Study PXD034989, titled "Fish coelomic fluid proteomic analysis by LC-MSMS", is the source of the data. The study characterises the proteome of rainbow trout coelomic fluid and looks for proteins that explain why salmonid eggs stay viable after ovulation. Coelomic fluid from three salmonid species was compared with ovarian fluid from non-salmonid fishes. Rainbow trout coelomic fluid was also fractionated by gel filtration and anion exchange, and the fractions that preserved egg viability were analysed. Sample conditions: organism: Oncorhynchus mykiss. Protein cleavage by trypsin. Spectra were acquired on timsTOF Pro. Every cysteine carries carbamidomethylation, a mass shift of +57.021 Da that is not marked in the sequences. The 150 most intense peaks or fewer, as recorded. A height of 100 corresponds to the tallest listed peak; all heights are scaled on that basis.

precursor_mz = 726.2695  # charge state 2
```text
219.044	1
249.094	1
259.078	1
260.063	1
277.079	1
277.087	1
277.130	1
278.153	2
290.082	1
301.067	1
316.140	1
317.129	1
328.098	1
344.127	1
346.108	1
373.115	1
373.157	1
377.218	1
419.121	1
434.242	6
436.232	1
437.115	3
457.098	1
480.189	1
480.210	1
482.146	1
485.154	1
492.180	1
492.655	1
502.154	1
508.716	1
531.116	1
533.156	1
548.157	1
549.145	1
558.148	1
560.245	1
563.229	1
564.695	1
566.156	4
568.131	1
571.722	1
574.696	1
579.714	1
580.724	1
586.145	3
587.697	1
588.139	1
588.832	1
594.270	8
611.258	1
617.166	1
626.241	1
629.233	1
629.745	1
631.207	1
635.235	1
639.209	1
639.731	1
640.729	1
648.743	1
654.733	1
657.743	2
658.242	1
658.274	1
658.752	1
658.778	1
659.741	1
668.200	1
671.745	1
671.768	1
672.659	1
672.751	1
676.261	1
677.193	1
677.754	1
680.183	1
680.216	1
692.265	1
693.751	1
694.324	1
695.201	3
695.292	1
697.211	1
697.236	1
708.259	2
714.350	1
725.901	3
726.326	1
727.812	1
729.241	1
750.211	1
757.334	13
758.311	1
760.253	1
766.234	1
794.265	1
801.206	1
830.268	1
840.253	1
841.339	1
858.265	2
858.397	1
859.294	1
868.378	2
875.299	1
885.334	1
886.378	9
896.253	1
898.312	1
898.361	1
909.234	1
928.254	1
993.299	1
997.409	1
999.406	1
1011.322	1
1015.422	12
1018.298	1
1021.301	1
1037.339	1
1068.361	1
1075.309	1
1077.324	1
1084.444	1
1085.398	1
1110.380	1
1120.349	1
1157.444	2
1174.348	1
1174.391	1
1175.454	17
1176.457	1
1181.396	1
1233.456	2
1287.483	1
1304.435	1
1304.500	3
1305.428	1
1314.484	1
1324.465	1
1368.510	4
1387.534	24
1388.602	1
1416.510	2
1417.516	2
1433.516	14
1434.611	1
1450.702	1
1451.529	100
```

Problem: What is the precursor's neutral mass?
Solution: Neutral mass: 1450.524 Da; formula: (m/z − 1.00728) × 2.

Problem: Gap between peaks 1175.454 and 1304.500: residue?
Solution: The gap comes to 129.046. The residue that fits is glutamate (E), residue mass 129.043.

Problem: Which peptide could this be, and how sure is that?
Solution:
1. M[Oxidation]ECEEYCGVMK	0.99

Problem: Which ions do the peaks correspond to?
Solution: a2 249.09 | b2-H2O 259.08 | b2 277.09 | y2 278.15 | int. CGV 317.13 | b3-CH4SO 373.12 | y3 377.22 | int. ECE 419.12 | y4 434.24 | b3 437.12 | int. YCGV 480.19 | b4 566.16 | y9-NH3²⁺ 579.71 | y5 594.27 | b5-H2O 677.19 | b5 695.20 | y6 757.33 | b6-CH4SO 794.27 | a6 830.27 | b6-H2O 840.25 | b6 858.27 | y7-H2O 868.38 | y7 886.38 | y8-H2O 997.41 | b8-CH4SO 1011.32 | y8 1015.42 | b7 1018.30 | b8 1075.31 | b9-CH4SO 1110.38 | y9-H2O 1157.44 | b9 1174.39 | y9 1175.45 | y9 M+1 1176.46 | y10-NH3 1287.48 | y10 1304.50 | precursor 1451.53

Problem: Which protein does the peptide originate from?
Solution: Protein AMBP (ambp, A0A8C7QIN5, Oncorhynchus mykiss), residues 335 to 345; it is shared, with other genes numbering 1.

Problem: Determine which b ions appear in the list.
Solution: b2, b3, b4, b5, b6, b7, b8 and b9.

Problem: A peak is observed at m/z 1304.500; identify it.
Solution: You are looking at y10 at m/z 1304.500, which corresponds to the last 10 residues (ECEEYCGVMK), charge 1+.

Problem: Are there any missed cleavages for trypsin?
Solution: None.